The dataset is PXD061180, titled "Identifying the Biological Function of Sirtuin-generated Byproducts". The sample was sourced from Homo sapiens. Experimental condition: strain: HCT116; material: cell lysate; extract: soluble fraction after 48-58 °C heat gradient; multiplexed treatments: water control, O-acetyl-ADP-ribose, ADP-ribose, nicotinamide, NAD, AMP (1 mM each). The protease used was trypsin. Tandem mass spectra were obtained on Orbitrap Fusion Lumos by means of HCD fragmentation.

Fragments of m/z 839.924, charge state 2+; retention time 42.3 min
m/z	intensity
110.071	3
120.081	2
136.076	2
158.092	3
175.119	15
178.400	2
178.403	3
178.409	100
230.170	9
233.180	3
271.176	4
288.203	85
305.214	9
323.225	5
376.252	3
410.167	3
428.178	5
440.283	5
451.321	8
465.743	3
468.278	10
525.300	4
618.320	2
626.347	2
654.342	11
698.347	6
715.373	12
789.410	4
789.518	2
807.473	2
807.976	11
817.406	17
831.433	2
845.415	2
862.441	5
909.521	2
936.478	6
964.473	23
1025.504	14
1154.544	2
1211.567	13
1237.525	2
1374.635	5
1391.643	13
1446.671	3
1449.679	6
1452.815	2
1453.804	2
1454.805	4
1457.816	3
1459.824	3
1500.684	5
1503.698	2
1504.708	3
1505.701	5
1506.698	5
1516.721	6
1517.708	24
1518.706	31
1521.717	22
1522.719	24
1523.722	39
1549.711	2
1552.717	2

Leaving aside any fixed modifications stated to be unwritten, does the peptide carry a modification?
Reportable modification: yes; a TMTpro tag on the N-terminus.

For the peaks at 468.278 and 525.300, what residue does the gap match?
Gap of 57.022 observed, consistent with residue mass 57.021 for glycine (G).

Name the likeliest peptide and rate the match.
- (+304.21)-YGEYFPGTGDLR (0.99)

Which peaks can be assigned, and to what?
| m/z | ion |
|---|---|
| 175.119 | y1 |
| 288.203 | y2 |
| 618.320 | y6 |
| 715.373 | y7 |
| 862.441 | y8 |
| 1025.504 | y9 |
| 1154.544 | y10 |
| 1211.567 | y11 |
| 468.278 | b1 |
| 525.300 | b2 |
| 654.342 | b3 |
| 817.406 | b4 |
| 964.473 | b5 |
| 1391.643 | b10 |
| 158.092 | y1-NH3 |
| 271.176 | y2-NH3 |
| 698.347 | y7-NH3 |
| 845.415 | y8-NH3 |
| 440.283 | a1 |
| 626.347 | a3 |
| 789.410 | a4 |
| 936.478 | a5 |
| 428.178 | internal-PGTGD |
| 120.081 | imm. F |
| 136.076 | imm. Y |
| 305.214 | whole tag |

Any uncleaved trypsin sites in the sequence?
The peptide contains none.

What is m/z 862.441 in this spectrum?
The ion observed at m/z 862.441 is y8. It represents the last 8 residues (FPGTGDLR), charge 1+.